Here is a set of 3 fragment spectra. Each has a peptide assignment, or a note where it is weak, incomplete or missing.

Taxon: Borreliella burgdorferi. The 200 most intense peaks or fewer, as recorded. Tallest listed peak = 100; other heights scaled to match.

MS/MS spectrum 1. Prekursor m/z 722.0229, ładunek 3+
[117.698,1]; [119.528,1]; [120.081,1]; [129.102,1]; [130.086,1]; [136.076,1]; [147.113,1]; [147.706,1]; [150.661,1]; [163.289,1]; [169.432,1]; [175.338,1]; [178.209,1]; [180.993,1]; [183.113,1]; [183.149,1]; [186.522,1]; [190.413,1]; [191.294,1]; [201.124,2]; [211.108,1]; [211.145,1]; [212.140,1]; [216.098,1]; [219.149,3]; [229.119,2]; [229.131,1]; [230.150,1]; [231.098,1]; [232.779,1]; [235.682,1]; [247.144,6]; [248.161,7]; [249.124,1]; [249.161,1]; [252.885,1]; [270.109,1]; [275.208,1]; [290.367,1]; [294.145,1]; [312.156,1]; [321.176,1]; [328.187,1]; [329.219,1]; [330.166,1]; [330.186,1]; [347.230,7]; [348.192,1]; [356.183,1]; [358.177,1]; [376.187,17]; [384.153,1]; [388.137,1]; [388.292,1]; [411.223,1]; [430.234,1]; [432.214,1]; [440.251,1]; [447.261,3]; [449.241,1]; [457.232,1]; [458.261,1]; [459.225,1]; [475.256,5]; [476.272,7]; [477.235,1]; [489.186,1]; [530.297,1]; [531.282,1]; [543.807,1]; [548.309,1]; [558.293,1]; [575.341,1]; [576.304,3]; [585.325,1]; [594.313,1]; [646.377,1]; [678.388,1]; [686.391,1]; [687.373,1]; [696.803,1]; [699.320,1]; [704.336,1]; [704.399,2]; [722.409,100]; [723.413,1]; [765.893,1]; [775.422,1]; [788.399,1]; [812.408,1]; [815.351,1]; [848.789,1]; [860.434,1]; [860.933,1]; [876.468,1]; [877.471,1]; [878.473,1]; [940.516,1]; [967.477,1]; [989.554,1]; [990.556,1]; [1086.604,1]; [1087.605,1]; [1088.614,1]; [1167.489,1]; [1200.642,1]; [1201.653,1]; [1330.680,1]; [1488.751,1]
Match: unknown

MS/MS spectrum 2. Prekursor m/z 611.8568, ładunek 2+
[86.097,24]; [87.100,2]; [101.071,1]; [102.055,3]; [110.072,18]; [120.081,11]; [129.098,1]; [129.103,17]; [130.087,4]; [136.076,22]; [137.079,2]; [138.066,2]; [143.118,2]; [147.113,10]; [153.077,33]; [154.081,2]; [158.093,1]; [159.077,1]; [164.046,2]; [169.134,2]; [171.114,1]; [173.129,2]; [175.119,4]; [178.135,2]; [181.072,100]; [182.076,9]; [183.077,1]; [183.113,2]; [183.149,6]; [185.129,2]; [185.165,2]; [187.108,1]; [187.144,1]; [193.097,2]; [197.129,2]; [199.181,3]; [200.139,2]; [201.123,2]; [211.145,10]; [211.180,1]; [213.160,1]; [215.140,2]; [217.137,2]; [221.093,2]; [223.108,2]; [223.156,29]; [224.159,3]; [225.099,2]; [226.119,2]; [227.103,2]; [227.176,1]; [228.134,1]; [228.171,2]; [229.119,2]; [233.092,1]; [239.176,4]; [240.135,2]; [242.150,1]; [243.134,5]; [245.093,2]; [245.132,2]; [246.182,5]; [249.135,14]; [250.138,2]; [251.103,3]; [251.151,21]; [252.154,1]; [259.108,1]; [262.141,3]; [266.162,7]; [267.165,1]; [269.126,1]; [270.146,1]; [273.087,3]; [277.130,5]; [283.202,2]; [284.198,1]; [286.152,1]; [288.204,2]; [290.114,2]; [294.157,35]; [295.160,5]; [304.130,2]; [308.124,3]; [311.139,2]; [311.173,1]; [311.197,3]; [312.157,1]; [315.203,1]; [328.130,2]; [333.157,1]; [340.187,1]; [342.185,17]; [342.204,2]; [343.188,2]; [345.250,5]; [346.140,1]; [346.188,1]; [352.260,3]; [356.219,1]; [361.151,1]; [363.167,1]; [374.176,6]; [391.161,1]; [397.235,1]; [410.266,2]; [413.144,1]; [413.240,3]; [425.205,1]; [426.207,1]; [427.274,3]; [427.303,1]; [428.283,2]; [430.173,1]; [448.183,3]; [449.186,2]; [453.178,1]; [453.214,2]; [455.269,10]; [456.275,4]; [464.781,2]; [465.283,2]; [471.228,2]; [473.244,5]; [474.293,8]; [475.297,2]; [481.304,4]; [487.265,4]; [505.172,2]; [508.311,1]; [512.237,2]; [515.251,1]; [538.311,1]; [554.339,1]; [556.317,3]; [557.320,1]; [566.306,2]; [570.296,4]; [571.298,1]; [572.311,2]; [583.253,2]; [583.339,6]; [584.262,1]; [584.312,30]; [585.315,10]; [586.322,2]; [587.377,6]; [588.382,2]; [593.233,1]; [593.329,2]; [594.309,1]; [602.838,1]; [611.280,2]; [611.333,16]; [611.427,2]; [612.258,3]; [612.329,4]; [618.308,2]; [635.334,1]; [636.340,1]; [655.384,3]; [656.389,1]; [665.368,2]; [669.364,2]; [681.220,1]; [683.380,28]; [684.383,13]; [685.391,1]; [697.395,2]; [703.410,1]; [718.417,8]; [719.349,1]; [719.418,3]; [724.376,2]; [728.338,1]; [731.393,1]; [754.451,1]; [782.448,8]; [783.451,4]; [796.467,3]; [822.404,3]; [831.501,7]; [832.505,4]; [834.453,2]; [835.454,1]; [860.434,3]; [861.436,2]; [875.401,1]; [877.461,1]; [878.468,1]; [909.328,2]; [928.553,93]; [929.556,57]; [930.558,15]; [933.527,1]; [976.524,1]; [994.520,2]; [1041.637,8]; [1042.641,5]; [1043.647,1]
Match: [+42.0106]-HIPIMIEVVK isolated at M+2
Conf.: 99%
Not ruled out: none
Peak annotations: immonium L/I 86.097; immonium L/I isotope 87.100; immonium E 102.055; immonium H 110.072; y_1-H2O 129.103; y_1-NH3 130.087; y_1 147.113; y_2-H2O 228.171; y_2 246.182; PIM internal 342.185; IEV internal 342.204; PIM internal isotope 343.188; y_3 345.250; MIE internal 374.176; IPIM internal 455.269; y_4-H2O 456.275; y_8++ 464.781; y_8++ isotope 465.283; MIEV internal 473.244; y_4 474.293; y_4 isotope 475.297; IMIE internal 487.265; PIMIE internal 584.312; PIMIE internal isotope 585.315; PIMIE internal 2nd isotope 586.322; y_5 587.377; y_5 isotope 588.382; PIMIEV internal 683.380; PIMIEV internal isotope 684.383; PIMIEV internal 2nd isotope 685.391; y_6 718.417; y_6 isotope 719.418; y_7 831.501; y_7 isotope 832.505; y_8 928.553; y_8 isotope 929.556; y_8 2nd isotope 930.558; y_9 1041.637; y_9 isotope 1042.641; y_9 2nd isotope 1043.647

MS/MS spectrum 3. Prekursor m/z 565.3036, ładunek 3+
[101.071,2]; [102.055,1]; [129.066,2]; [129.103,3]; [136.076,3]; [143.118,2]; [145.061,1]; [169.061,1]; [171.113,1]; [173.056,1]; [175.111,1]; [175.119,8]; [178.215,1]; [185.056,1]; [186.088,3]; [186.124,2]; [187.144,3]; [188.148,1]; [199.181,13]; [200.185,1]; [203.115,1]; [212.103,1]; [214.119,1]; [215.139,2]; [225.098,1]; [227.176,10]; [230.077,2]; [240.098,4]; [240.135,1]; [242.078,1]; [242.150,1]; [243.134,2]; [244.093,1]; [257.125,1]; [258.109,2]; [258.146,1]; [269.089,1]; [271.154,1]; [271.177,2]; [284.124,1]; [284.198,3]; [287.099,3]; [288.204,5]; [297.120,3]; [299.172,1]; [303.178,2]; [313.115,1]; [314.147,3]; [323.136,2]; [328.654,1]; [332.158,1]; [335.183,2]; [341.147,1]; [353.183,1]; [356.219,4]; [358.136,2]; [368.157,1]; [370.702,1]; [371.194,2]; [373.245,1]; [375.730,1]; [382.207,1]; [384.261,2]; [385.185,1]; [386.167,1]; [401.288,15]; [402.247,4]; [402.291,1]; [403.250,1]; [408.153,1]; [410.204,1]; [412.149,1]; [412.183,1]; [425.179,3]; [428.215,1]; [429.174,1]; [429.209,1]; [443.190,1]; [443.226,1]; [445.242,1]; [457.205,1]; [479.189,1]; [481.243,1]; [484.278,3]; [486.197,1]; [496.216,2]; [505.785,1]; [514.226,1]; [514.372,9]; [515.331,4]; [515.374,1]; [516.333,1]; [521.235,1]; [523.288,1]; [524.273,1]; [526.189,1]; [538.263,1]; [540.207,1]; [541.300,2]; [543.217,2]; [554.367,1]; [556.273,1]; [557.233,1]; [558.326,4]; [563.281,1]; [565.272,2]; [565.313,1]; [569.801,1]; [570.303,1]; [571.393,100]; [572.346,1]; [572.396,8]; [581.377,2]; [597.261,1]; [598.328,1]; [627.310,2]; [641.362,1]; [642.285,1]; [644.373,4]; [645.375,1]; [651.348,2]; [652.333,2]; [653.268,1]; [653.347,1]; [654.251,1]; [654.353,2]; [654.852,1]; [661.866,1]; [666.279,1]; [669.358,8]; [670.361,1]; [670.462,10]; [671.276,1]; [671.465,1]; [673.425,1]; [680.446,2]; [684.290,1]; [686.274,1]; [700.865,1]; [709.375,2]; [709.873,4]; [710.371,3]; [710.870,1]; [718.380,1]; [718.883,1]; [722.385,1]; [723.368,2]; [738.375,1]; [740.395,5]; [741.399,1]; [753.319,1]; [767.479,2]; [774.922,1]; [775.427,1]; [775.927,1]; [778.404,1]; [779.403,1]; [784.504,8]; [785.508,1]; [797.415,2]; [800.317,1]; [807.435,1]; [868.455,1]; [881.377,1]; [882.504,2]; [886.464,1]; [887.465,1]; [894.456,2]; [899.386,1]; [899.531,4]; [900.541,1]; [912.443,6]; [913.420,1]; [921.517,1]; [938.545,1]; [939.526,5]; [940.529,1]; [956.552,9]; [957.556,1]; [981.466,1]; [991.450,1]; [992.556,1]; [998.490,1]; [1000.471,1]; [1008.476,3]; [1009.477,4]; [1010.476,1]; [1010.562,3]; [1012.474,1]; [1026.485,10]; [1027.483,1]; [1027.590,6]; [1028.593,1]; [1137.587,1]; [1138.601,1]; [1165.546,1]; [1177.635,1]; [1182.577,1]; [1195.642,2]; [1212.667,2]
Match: [+42.0106]-SIGRGSM[+15.9949]YVGNILLR
Conf.: 90%
Not ruled out: none
Peak annotations: a_1 102.055; immonium Y 136.076; y_1 175.119; a_2 215.139; b_2 243.134; y_2-NH3 271.177; y_2 288.204; y_3-NH3 384.261; y_3 401.288; y_3 isotope 402.291; y_4 514.372; y_4 isotope 515.374; p+++ 565.313; y_7-NH3 767.479; y_7 784.504; y_7 isotope 785.508; b_9 1009.477; b_9 isotope 1010.476